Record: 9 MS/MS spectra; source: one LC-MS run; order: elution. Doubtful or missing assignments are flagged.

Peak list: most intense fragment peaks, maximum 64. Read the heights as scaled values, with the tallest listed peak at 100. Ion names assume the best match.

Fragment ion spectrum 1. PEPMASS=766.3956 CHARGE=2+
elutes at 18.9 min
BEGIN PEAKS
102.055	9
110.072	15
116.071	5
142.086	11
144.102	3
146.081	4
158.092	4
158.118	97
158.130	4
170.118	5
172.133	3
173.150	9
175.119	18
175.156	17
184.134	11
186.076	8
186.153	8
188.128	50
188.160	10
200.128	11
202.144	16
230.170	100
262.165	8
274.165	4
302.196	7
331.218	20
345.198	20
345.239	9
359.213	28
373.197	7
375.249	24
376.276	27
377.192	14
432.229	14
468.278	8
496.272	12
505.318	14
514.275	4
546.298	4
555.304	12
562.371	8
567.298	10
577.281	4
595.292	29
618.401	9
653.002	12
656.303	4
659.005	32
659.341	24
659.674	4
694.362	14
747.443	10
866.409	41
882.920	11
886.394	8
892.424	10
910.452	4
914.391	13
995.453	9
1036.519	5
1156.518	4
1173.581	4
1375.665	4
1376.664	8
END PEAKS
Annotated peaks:
imm. E	102.06
imm. H	110.07
tag ion	230.17
a1	331.22
b1	359.21
y1	376.28
a2	468.28
b2	496.27
y2	505.32
y3	618.40
b3	656.30
y4	747.44
a5	886.39
b5	914.39
y6	1036.52
b7	1156.52
y7	1173.58
Ranking:
1. (+229.16)-EHC(+57.02)EQ(+0.98)LEK(+229.16)	0.99
Calculated mass: 1530.7754 Da; Taxon: Mus musculus

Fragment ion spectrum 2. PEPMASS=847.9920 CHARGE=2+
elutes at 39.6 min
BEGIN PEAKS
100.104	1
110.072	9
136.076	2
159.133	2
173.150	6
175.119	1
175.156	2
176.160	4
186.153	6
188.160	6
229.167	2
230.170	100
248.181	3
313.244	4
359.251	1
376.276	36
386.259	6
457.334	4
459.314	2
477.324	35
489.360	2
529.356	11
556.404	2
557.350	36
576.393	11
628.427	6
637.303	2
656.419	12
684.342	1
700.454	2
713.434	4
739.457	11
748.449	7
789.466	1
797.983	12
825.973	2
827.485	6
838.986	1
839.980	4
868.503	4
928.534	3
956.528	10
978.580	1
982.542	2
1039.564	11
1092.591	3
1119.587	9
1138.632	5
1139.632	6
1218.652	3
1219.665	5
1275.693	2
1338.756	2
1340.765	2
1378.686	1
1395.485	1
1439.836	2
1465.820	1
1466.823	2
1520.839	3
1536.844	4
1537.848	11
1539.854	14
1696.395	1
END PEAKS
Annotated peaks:
imm. Y	136.08
tag ion	230.17
y1-NH3	359.25
y1	376.28
y2-H2O	459.31
y2	477.32
a2	529.36
b2	557.35
y3	576.39
a3	628.43
b3	656.42
b4	713.43
y4	739.46
b5	827.49
parent-H2O²⁺	838.99
y5	868.50
a6	928.53
b6	956.53
y6	982.54
y7	1039.56
b7	1119.59
y8	1138.63
y8 13C	1139.63
b8	1218.65
Ranking:
1. (+229.16)-VK(+100.02)VGNEYVTK(+229.16)	0.90
Calculated mass: 1693.9656 Da

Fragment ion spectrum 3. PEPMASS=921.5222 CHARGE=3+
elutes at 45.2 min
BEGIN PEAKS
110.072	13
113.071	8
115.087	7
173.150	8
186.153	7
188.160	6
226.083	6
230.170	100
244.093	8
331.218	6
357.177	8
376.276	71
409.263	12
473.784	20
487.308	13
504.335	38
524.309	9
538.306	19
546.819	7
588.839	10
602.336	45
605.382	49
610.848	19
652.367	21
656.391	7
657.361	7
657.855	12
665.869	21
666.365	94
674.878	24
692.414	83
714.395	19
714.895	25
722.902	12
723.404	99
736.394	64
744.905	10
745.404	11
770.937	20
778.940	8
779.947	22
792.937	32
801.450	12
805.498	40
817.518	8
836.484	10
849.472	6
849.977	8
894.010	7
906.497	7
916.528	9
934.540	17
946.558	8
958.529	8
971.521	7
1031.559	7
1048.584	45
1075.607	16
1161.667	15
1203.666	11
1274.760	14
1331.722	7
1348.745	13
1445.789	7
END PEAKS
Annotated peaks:
internal NE-H2O	226.08
tag ion	230.17
internal NE	244.09
b1	331.22
internal INE	357.18
y1	376.28
b3²⁺	409.26
b4²⁺	473.78
y2-NH3	487.31
y2	504.34
b5²⁺	538.31
b6²⁺	602.34
y3	605.38
b7-H2O²⁺	657.86
y4	692.41
b8-NH3²⁺	736.39
b8²⁺	744.91
b8²⁺ 13C	745.40
b9-NH3²⁺	792.94
b9²⁺	801.45
y5	805.50
b3	817.52
b10-NH3²⁺	849.47
b10-NH3²⁺ 13C	849.98
b11-NH3²⁺	906.50
y6-H2O	916.53
y6	934.54
b4	946.56
y7-NH3	1031.56
y7	1048.58
b5	1075.61
y8	1161.67
b6	1203.67
y9	1274.76
Ranking:
1. (+229.16)-TK(+229.16)EEEQQ(+0.98)RLINELSTQK(+229.16)	0.85
2. another sequence or form	0.15
Calculated mass: 2761.5430 Da; Taxon: Mus musculus

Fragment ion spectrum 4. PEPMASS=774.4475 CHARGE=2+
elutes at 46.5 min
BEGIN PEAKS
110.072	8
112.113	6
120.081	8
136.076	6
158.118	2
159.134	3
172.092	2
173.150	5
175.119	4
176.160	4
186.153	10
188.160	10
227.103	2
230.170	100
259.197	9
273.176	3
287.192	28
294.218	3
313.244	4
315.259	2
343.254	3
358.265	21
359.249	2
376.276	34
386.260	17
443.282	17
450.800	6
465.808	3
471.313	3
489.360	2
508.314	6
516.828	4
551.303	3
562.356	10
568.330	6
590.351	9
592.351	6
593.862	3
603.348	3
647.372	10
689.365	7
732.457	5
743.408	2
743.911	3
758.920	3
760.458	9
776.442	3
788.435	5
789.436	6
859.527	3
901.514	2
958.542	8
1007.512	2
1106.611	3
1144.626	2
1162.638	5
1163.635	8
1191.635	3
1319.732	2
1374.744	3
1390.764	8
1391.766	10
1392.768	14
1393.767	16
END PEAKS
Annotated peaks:
imm. F	120.08
tag ion	230.17
a1	259.20
b1	287.19
a2	358.27
y1-NH3	359.25
y1	376.28
b2	386.26
b3	443.28
a4	562.36
b4	590.35
y3	592.35
b5	647.37
y4	689.37
a6	732.46
b6	760.46
y5	788.44
b7	859.53
y6	901.51
y7	958.54
y9-H2O	1144.63
y9	1162.64
Ranking:
1. (+229.16)-GVGFGLVD(-18.01)SEK(+229.16)	0.90
Calculated mass: 1546.8761 Da; Taxon: Mus musculus

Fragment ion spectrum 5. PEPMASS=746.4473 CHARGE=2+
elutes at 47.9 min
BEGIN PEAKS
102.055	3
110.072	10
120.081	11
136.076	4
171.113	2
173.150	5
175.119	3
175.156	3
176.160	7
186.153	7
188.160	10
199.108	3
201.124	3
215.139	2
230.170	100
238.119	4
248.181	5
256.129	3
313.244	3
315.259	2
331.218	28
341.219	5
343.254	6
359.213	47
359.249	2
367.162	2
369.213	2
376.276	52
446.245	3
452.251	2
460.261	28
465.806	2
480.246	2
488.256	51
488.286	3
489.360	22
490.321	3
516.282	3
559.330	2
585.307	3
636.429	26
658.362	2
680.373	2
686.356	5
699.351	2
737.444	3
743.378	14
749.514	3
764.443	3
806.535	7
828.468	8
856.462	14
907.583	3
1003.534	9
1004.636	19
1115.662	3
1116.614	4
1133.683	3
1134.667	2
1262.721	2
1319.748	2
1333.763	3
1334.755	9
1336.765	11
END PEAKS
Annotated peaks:
imm. E	102.06
imm. F	120.08
internal GI	171.11
internal PT	199.11
tag ion	230.17
internal PTG-H2O	238.12
internal PTG	256.13
a1	331.22
b1	359.21
y1-NH3	359.25
internal PTGI	369.21
y1	376.28
a2	460.26
b2	488.26
y2	489.36
internal PTGIF	516.28
b3	585.31
y3	636.43
a4	658.36
b4	686.36
parent-H2O²⁺	737.44
b5	743.38
y4	749.51
y5	806.54
a6	828.47
b6	856.46
y6	907.58
b7	1003.53
y7	1004.64
y8-H2O	1115.66
b8	1116.61
y8	1133.68
Ranking:
1. (+229.16)-EEPTGIFLK(+229.16)	0.99
Calculated mass: 1490.8750 Da; Taxon: Mus musculus

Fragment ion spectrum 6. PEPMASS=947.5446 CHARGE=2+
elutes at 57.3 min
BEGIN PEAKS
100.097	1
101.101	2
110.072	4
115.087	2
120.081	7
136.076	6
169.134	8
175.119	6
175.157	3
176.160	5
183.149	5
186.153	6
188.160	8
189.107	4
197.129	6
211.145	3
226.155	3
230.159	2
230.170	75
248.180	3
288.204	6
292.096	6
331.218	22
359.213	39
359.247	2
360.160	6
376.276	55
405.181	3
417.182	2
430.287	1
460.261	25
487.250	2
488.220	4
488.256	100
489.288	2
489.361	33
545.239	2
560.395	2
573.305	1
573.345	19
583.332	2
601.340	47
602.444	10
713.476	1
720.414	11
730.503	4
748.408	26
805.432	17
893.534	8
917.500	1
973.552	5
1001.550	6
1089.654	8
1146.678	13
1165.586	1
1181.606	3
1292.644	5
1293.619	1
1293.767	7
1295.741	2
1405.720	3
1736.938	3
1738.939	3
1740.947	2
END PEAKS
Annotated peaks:
imm. F	120.08
internal PV-CO	169.13
internal PV	197.13
tag ion	230.17
internal M(+31.99)Q	292.10
a1	331.22
b1	359.21
y1-NH3	359.25
internal PVM(+31.99)	360.16
y1	376.28
internal M(+31.99)QI	405.18
internal GPVM(+31.99)	417.18
a2	460.26
internal PVM(+31.99)Q	488.22
b2	488.26
y2	489.36
a3	573.35
b3-H2O	583.33
b3	601.34
y3	602.44
y4-NH3	713.48
a4	720.41
y4	730.50
b4	748.41
b5	805.43
y5	893.53
a7	973.55
b7	1001.55
y7	1089.65
y8	1146.68
b9	1292.64
b10	1405.72
Ranking:
1. (+229.16)-EEIFGPVM(+31.99)QILK(+229.16)	0.90
Calculated mass: 1893.0687 Da; Taxon: Mus musculus

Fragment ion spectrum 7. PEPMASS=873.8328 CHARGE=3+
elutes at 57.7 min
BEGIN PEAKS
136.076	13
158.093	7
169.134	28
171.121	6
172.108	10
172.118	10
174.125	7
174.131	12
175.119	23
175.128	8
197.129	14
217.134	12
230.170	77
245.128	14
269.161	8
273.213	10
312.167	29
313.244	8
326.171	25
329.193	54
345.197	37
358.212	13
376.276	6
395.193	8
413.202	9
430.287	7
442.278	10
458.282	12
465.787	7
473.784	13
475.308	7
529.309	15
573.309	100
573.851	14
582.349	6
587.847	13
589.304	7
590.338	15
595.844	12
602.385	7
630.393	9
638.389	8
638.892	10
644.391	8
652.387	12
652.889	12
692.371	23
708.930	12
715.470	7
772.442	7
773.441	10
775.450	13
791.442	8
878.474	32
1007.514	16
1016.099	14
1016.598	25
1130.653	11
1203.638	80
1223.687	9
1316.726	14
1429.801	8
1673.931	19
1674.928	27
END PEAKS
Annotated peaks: no assignments
Ranking: no reliable match

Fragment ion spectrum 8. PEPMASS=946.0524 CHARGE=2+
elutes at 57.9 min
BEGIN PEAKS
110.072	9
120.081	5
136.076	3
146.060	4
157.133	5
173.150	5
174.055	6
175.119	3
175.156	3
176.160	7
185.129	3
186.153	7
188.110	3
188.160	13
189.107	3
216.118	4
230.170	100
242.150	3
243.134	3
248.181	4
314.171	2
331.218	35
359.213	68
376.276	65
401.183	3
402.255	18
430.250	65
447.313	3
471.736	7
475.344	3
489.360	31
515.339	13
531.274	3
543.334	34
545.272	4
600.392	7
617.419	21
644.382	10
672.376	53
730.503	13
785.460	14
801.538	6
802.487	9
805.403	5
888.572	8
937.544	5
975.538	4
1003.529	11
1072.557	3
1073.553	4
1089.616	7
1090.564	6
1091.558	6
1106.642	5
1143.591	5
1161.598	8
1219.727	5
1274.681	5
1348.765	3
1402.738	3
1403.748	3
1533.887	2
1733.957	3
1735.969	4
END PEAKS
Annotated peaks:
internal AL-CO	157.13
internal AL	185.13
tag ion	230.17
internal LQ	242.15
internal LE	243.13
internal ALE	314.17
a1	331.22
b1	359.21
y1	376.28
a2	402.26
b2	430.25
y2	489.36
a3	515.34
b3	543.33
y3-NH3	600.39
y3	617.42
a4	644.38
b4	672.38
y4	730.50
b5	785.46
y5	801.54
y6	888.57
parent-NH3²⁺	937.54
a6	975.54
b6	1003.53
b7-H2O	1072.56
y7-NH3	1089.62
b7	1090.56
y7	1106.64
b8-H2O	1143.59
b8	1161.60
y8	1219.73
b9	1274.68
y9	1348.77
b10	1402.74
b10 13C	1403.75
Ranking:
1. (+229.16)-EALELW(+31.99)SALQLK(+229.16)	0.90
Calculated mass: 1890.0868 Da; Taxon: Mus musculus

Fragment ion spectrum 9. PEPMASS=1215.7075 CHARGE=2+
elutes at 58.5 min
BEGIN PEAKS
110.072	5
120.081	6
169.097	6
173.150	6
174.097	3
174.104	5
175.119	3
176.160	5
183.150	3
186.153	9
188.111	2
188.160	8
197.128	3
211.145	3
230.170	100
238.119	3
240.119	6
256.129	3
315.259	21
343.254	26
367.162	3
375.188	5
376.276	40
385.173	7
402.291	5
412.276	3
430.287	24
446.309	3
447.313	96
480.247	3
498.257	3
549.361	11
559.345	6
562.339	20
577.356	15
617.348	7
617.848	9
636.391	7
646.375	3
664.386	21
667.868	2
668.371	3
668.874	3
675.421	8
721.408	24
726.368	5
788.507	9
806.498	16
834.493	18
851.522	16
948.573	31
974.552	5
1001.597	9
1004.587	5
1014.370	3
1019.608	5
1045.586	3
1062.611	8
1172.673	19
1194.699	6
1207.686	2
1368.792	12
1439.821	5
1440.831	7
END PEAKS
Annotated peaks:
imm. F	120.08
internal AP	169.10
internal PV	197.13
tag ion	230.17
internal PAS-H2O	238.12
internal PAS	256.13
a1	315.26
b1	343.25
y1	376.28
internal PASE	385.17
a2	402.29
b2-H2O	412.28
b2	430.29
y2	447.31
internal PASEL	498.26
a3	549.36
b3-H2O	559.35
y3	562.34
b3	577.36
a4	636.39
b4-H2O	646.38
b4	664.39
y4	675.42
b5	721.41
y5	788.51
a6	806.50
b6	834.49
y7	1004.59
y9	1172.67
y11	1368.79
y12	1439.82
y12 13C	1440.83
Ranking:
1. (+229.16)-LSFSGLRAPVPASELLDAK(+229.16) picked at isotope +1	0.90
Calculated mass: 2428.4095 Da; Taxon: Mus musculus

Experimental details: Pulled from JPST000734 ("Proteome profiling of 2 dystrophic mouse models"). The biological material was derived from Mus musculus. Recorded for this sample: strain: C57BL/6 background; material: tibialis anterior muscle; health: mixed: healthy and Duchenne muscular dystrophy models; time: 80 weeks of age; multiplexed genotypes: wild type, mdx, mdx52 (3 mice each); fraction: IEF fraction 47. The proteins underwent trypsin digestion. Acquisition: HCD on Q Exactive.